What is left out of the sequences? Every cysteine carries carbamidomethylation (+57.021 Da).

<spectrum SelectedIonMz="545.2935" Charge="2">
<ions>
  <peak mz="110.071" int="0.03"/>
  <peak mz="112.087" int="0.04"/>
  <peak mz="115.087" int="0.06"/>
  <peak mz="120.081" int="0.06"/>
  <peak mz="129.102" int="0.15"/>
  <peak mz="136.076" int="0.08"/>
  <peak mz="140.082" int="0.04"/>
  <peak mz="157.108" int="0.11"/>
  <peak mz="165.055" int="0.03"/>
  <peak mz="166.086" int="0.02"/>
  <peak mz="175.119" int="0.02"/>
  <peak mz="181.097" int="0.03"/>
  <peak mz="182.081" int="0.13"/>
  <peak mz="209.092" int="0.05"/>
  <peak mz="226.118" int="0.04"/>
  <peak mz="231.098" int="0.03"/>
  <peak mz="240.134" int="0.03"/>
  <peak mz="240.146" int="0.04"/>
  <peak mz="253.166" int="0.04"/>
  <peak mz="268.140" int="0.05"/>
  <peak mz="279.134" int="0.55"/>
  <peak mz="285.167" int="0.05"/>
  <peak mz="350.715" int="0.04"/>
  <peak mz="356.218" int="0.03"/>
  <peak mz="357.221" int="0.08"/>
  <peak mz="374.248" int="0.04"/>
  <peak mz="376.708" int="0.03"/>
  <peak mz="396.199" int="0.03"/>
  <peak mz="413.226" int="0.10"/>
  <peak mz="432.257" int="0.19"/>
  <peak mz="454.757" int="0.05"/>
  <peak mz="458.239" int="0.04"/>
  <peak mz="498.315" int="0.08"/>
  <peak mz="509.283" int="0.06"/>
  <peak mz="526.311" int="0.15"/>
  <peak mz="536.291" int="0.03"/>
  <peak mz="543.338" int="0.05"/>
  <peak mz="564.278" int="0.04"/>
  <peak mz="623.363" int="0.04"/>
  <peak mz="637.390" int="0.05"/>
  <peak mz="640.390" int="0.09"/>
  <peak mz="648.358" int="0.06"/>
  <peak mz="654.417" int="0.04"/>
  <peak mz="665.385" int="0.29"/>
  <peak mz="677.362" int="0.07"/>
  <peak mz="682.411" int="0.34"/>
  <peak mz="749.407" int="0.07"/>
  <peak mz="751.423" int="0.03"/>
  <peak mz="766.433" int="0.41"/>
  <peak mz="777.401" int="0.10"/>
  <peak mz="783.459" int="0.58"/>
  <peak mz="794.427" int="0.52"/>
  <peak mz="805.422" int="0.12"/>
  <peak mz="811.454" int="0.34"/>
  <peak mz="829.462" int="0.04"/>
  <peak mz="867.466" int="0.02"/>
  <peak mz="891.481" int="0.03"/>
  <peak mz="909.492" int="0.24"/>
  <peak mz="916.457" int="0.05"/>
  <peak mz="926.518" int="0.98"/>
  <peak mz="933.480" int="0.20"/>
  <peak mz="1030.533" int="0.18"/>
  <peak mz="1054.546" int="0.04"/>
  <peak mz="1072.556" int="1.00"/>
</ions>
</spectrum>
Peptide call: RQQLREPY
Est. probability: 0.99
Modified residues: none
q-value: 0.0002
Peptide ends: one end was not made by the enzyme
Residues the ladder does not order: none
What each peak is: y1 (182.081), y2 (279.134), y4 (564.278), y5 (677.362), y6 (805.422), y7 (933.480), b2 (285.167), b3 (413.226), b4 (526.311), b5 (682.411), b6 (811.454), b7(2+) (454.757), y7-17 (916.457), y7-18(2+) (458.239), b2-17 (268.140), b3-17 (396.199), b4-17 (509.283), b5-17 (665.385), b6-17 (794.427), b7-17 (891.481), a4 (498.315), a5 (654.417), a6 (783.459), p-18(2+) (536.291), imm(R-17) (112.087), imm(Y) (136.076)

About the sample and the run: The sample originates from Caenorhabditis elegans. The sample: strain: syp-4::ha(ie29); gfp::cosa-1(meIs8); genotype: HA-tagged SYP-4, GFP-tagged COSA-1; material: meiotic nuclei from germline; time: young adult (48 hours after L1); medium: peptone-enriched nematode growth medium with E. coli OP50; treatment: bait: anti-HA antibody (SYP-4::HA); extract: anti-HA immunoprecipitation, in-gel digestion. The protease used was chymotrypsin.